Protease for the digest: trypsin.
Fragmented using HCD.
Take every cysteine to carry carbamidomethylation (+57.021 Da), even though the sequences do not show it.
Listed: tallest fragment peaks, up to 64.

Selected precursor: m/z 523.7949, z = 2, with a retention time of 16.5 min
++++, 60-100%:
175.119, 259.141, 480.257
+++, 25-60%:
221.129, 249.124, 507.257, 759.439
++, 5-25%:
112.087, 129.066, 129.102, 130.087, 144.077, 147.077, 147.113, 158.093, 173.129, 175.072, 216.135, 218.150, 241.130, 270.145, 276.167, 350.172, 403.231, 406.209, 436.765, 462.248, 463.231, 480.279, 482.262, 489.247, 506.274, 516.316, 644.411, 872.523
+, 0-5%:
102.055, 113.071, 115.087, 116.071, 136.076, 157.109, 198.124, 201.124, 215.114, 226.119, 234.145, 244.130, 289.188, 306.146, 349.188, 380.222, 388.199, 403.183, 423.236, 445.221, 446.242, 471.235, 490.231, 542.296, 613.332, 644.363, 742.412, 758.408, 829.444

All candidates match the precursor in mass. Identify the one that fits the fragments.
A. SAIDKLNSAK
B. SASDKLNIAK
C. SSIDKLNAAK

Choice C, SSIDKLNAAK.

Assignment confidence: 0.99
Assigned peaks:
129.102,y1-H2O
130.087,y1-NH3
147.077,a2
147.113,y1
175.072,b2
201.124,y2-NH3
218.150,y2
270.145,b3-H2O
289.188,y3
380.222,y7²⁺
403.183,b4
403.231,y4
436.765,y8²⁺
480.279,y9²⁺
516.316,y5
644.363,b6
644.411,y6
742.412,y7-NH3
758.408,b7
759.439,y7
829.444,b8
872.523,y8